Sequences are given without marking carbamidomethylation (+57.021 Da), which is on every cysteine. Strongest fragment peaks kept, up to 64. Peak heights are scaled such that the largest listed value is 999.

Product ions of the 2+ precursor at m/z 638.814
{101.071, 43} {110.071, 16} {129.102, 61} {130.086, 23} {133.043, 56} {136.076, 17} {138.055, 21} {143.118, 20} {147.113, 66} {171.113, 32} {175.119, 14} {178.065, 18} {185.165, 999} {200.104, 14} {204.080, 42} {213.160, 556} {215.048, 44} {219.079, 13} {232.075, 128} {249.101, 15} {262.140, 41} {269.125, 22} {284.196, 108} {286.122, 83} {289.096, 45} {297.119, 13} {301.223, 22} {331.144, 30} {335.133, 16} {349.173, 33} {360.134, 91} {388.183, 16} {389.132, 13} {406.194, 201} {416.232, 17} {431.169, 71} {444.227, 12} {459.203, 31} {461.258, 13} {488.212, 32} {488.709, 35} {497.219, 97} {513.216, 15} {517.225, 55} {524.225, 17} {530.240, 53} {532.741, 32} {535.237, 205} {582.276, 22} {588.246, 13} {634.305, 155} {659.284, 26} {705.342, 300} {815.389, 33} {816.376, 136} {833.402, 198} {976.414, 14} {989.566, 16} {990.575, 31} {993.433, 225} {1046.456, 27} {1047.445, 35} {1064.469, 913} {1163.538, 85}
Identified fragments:
m/z 101.071: imm Q
m/z 129.102: y1-H2O
m/z 130.086: y1-NH3
m/z 133.043: imm C(cam)
m/z 143.118: int VA-CO
m/z 147.113: y1
m/z 171.113: int VA
m/z 185.165: a2
m/z 200.104: int QA
m/z 204.080: int AC-CO
m/z 213.160: b2
m/z 232.075: int AC
m/z 262.140: y2
m/z 284.196: b3
m/z 289.096: int CQ
m/z 331.144: int VAC
m/z 349.173: y3
m/z 360.134: int ACQ
m/z 388.183: y4-H2O
m/z 389.132: int EGSD
m/z 406.194: y4
m/z 416.232: a4
m/z 431.169: int ACQA
m/z 444.227: b4
m/z 459.203: int VACQ
m/z 488.212: y9-H2O 2+
m/z 488.709: y9-NH3 2+
m/z 497.219: y9 2+
m/z 517.225: y5-H2O
m/z 524.225: y10-NH3 2+
m/z 532.741: y10 2+
m/z 535.237: y5
m/z 582.276: y11 2+
m/z 634.305: y6
m/z 705.342: y7
m/z 815.389: y8-H2O
m/z 816.376: y8-NH3
m/z 833.402: y8
m/z 976.414: y9-NH3
m/z 993.433: y9
m/z 1046.456: y10-H2O
m/z 1047.445: y10-NH3
m/z 1064.469: y10
m/z 1163.538: y11
Best match: IVACQAVEGSDK [firm, 99%]
Mods: only the fixed ones; Theoretical neutral mass: 1275.6129 Da; Bonds covered: 11 of 11; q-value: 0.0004; Protein: Methionine--tRNA ligase (metG, Q2T087); Species: Burkholderia thailandensis; Order taken from the database: none

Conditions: The study covers Homo sapiens and Burkholderia thailandensis. Conditions of this sample: extract: total lysate (input); fraction: gel band 10. Digestion: trypsin. Source instrument: Q Exactive.